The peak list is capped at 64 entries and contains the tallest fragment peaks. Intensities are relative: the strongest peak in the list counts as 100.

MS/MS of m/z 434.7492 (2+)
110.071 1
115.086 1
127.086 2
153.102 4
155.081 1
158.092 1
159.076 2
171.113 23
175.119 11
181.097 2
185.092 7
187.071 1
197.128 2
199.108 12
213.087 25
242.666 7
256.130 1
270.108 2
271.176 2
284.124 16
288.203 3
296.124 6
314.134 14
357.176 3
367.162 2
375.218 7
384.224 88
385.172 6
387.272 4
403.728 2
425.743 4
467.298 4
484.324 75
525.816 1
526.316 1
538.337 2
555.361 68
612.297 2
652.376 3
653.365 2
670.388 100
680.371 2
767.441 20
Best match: TPDAPVLR
Certainty: high
Elemental formula: C38H65N11O12
Calculated monoisotopic mass: 867.4814 Da
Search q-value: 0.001
From protein: Pyruvate flavodoxin/ferredoxin oxidoreductase domain protein (Amuc_0799, B2UQ98)
Location: 213-220
Cleavage: one end was not made by the enzyme
Identified fragments: y1 at 175.119, y2 at 288.203, y3 at 387.272, y4 at 484.324, y4++ at 242.666, y5 at 555.361, y6 at 670.388, y7 at 767.441, y7++ at 384.224, b2 at 199.108, b3 at 314.134, b4 at 385.172, y1-NH3 at 158.092, y2-NH3 at 271.176, y4-NH3 at 467.298, y5-NH3 at 538.337, y6-H2O at 652.376, y6-NH3 at 653.365, y7-H2O++ at 375.218, b2-H2O at 181.097, b3-H2O at 296.124, b4-H2O at 367.162, a2 at 171.113, a4 at 357.176, precursor-H2O++ at 425.743, DA-CO internal at 159.076, PD-CO internal at 185.092, DA internal at 187.071, PV internal at 197.128, PD internal at 213.087, PDA internal at 284.124

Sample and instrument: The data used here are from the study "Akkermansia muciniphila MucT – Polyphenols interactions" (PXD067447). Taxon: Akkermansia muciniphila ATCC BAA-835. Sample conditions: strain: MucT (ATCC BAA-835); material: cells; medium: basal medium; treatment: vehicle control; time: 12 h. Proteolytic enzyme: trypsin. Mass spectrometer: Orbitrap Exploris 480. Fragmentation method: HCD.